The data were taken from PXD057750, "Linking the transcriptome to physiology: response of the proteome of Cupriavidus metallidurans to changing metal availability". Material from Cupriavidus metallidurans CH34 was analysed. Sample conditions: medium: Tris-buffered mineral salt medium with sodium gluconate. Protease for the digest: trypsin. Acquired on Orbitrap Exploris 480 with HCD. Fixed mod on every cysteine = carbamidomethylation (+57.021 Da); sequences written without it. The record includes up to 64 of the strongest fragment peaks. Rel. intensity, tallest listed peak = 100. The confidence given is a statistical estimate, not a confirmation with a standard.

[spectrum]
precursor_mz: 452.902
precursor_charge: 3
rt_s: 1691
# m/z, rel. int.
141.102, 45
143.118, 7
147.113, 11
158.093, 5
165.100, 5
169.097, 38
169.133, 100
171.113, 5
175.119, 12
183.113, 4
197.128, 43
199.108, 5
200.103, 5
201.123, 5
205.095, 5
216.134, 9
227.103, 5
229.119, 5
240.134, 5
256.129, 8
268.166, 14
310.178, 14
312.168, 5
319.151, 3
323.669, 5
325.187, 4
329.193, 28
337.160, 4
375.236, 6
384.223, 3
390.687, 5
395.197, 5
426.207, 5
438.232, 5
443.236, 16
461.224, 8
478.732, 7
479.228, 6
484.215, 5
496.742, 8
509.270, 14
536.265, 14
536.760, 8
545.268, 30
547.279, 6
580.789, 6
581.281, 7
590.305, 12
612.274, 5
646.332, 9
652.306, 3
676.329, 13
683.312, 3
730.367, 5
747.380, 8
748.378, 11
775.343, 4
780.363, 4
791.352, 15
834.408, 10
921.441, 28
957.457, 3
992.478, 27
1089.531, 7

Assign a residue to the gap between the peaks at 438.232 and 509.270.
The peaks are 71.038 apart, matching alanine (A) with residue mass 71.037.

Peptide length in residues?
13 residues.

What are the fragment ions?
m/z 147.113: y1 +K
m/z 310.178: y2 +Y
m/z 438.232: y3 +Q
m/z 509.270: y4 +A
m/z 646.332: y5 +H
m/z 323.669: y5^2
m/z 747.380: y6 +T
m/z 834.408: y7 +S
m/z 921.441: y8 +S
m/z 461.224: y8^2
m/z 992.478: y9 +A
m/z 496.742: y9^2
m/z 1089.531: y10 +P
m/z 545.268: y10^2
m/z 580.789: y11^2 +A
m/z 197.128: b2 +PV
m/z 268.166: b3 +A
m/z 536.265: y10-H2O^2
m/z 536.760: y10-NH3^2
m/z 169.133: a2
m/z 141.102: int AP-CO
m/z 143.118: int VA-CO
m/z 169.097: int AP
m/z 171.113: int VA
m/z 200.103: int AQ
m/z 240.134: int APA
m/z 256.129: int PAS
m/z 337.160: int HAQ

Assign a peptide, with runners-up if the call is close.
PVAPASSTHAQYK (99%)

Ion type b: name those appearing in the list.
b2 and b3.